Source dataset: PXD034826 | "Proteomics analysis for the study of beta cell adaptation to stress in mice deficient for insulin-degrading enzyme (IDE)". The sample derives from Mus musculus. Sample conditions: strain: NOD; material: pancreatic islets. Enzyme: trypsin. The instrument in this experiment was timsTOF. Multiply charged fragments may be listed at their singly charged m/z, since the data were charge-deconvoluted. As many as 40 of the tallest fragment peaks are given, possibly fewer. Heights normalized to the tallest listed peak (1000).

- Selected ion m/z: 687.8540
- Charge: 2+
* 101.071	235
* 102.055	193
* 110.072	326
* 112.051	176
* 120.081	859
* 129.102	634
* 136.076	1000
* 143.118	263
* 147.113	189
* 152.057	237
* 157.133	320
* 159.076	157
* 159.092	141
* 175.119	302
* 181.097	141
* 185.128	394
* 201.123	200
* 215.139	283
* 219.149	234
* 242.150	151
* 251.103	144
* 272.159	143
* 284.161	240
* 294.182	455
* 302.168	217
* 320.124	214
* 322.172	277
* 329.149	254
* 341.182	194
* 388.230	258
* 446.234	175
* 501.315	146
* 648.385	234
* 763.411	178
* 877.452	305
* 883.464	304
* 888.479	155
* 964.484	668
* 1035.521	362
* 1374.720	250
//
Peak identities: 102.055 is a1; 120.081 is F immonium; 175.119 is y1; 272.159 is internal-LAS; 322.172 is b3-H2O; 388.230 is y4; 501.315 is y5; 648.385 is y6; 763.411 is y7; 877.452 is y8; 964.484 is y9; 1035.521 is y10
Top candidate: EPLASNDFLGGVR, 99%
Modifications: none | Calculated monoisotopic mass: 1373.6939 Da | Precursor error: -0.3 ppm | Cleavages seen: 8 of 12 | Organism: Mus musculus | Observed mass: 1373.693 Da